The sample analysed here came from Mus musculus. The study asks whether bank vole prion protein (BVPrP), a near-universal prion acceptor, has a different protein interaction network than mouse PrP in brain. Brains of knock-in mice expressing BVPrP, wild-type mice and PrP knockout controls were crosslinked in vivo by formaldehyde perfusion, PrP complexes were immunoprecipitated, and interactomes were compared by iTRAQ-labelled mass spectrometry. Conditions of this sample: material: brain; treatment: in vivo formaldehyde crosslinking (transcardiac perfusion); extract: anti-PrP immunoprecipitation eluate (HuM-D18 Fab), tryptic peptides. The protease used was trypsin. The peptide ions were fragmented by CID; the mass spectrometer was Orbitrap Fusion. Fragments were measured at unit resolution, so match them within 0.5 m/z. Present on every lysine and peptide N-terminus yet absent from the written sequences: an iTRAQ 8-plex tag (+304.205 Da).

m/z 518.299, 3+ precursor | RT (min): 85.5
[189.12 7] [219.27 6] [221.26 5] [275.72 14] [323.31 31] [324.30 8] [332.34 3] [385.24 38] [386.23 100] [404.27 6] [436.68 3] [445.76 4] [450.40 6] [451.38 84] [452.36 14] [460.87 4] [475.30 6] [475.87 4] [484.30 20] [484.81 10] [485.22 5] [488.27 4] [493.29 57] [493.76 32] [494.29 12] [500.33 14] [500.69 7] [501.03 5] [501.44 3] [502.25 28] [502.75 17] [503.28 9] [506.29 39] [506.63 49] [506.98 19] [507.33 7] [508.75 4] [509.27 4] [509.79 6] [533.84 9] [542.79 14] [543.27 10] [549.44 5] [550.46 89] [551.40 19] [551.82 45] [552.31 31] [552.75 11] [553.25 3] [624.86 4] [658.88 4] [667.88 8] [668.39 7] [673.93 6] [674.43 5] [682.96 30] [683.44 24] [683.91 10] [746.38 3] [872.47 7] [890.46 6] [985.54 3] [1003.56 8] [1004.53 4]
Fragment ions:
451.38 y1
550.46 y2
275.72 y2²⁺
404.27 y5²⁺
746.38 b3
1003.56 b6
502.25 b6²⁺
985.54 b6-H2O
493.29 b6-H2O²⁺
551.82 b7²⁺ or y7²⁺
1004.53 b6 M+1
Potential peptides:
1) FFM(ox)GTVVK - probable
Monoisotopic mass: 1551.8944 Da; Intensity explained: 32%; Backbone bonds with an ion: 3 of 7; Species: Mus musculus; Measured neutral mass: 1551.875 Da; Stretches of unproven order: F1-M3, G4-V6